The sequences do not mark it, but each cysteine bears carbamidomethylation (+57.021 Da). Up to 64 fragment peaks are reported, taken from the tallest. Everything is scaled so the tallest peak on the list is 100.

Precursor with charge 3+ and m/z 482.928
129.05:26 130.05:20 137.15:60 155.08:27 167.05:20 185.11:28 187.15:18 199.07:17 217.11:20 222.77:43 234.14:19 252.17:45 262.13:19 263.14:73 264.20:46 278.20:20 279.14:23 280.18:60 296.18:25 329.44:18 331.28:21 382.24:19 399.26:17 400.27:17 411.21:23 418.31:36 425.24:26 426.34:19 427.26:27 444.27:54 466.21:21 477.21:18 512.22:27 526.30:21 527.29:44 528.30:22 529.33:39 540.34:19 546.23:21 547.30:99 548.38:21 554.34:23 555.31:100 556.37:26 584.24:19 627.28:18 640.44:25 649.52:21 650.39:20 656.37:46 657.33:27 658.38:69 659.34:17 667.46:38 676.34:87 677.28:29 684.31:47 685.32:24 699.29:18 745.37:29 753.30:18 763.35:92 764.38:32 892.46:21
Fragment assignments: y_1 +K(+8) = 155.08, y_2 +P = 252.17, y_3 +R(+10) = 418.31, y_4 +E = 547.30, y_5 +E = 676.34, y_6 +S = 763.35, y_6 2+ = 382.24, y_7 +E = 892.46, y_9 2+ +FQ = 584.24, y_10 2+ +R(+10) = 667.46, b_2 +IR(+10) = 280.18, b_3 +F = 427.26, b_4 +Q = 555.31, b_4 2+ = 278.20, b_5 +E = 684.31, y_1-H2O = 137.15, y_2-H2O = 234.14, y_3-H2O = 400.27, b_2-H2O = 262.13, b_2-NH3 = 263.14, a_3 = 399.26, precursor-H2O 3+ = 477.21, y_4 M+1 = 548.38, b_4 M+1 = 556.37, y_5 M+1 = 677.28, b_5 M+1 = 685.32, y_6 M+1 = 764.38
Peptide: IR(+10)FQESEER(+10)PK(+8)
Certainty: 99%
Modified residues: a heavy SILAC label on R2, a heavy SILAC label on R9 and a heavy SILAC label on K11 | Formula: C43[13C]18H99N9[15N]10O20 | Calculated mass: 1445.7621 Da | Bonds covered: 10 of 10 | From protein: Heat shock 70 kDa protein 4 (HSPA4, P34932) | Precursor neutral mass: 1445.762 Da | Order taken from the database: none

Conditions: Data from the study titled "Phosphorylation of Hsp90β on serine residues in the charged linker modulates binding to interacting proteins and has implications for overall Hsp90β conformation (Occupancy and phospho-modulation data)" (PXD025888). The material is from Homo sapiens. The peptides were measured on Orbitrap Fusion. Fragments were measured at unit resolution, so match them within 0.5 m/z.